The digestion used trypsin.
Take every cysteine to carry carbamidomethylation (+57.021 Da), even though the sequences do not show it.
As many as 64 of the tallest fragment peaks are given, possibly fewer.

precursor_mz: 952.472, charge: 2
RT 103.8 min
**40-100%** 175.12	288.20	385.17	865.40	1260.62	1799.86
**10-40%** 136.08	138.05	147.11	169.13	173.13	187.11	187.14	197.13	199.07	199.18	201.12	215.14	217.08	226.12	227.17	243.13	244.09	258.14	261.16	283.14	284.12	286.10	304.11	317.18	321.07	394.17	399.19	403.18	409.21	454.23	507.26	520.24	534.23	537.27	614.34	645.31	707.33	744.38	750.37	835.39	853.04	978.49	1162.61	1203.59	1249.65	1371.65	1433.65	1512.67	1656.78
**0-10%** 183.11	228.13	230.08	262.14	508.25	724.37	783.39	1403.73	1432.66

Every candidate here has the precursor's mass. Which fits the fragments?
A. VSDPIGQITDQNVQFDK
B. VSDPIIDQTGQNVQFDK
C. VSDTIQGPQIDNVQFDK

C - VSDTIQGPQIDNVQFDK. The counts of b and y ions that match are 7 for A, 7 for B and 11 for C.

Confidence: 0.99
Fragment ions: b4-H2O (385.17) | y7 (865.40) | y11 (1260.62) | y12-NH3 (1371.65) | internal-SDT-H2O (286.10) | y1 (147.11) | b4 (403.18) | y4 (537.27) | y6 (750.37) | y10 (1203.59) | internal-SDT (304.11) | y3 (409.21) | y4-NH3 (520.24) | internal-QGP (283.14) | b3-H2O (284.12) | b2 (187.11) | internal-PQID (454.23) | y8 (978.49) | y2 (262.14)